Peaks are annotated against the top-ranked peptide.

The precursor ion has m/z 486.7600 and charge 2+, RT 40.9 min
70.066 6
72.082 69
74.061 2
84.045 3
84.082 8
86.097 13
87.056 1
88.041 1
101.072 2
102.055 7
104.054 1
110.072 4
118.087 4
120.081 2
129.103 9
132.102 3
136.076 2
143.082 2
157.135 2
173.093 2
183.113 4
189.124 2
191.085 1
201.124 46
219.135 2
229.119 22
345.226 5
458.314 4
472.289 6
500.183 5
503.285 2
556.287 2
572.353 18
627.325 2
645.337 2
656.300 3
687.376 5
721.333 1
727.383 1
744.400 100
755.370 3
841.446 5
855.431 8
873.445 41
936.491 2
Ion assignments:
* 118.087 = y1 +V
* 189.124 = y2 +A
* 345.226 = y3 +R
* 458.314 = y4 +L
* 572.353 = y5 +N
* 687.376 = y6 +D
* 744.400 = y7 +G
* 873.445 = y8 +E
* 229.119 = b2 +VE
* 855.431 = b8
* 201.124 = a2
* 72.082 = imm V
* 84.045 = imm E-H2O
* 86.097 = imm L/I
* 87.056 = imm N
* 88.041 = imm D
* 102.055 = imm E
Best candidate: VEGDNLRAV
Confidence: 99%
Molecular formula: C40H69N13O15
Monoisotopic mass: 971.5036 Da
Precursor error: +1.9 ppm
Share of listed intensity explained: 81%
Cleavages seen: 8 of 8
Species: Homo sapiens
Order not fixed by the main ion series: none

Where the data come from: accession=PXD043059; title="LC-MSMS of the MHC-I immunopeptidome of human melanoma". The sample was obtained from Homo sapiens. The sample: extract: MHC class I immunoprecipitated peptides. Prep note: protease digestion skipped. The mass spectrometer used for acquisition was orbitrap.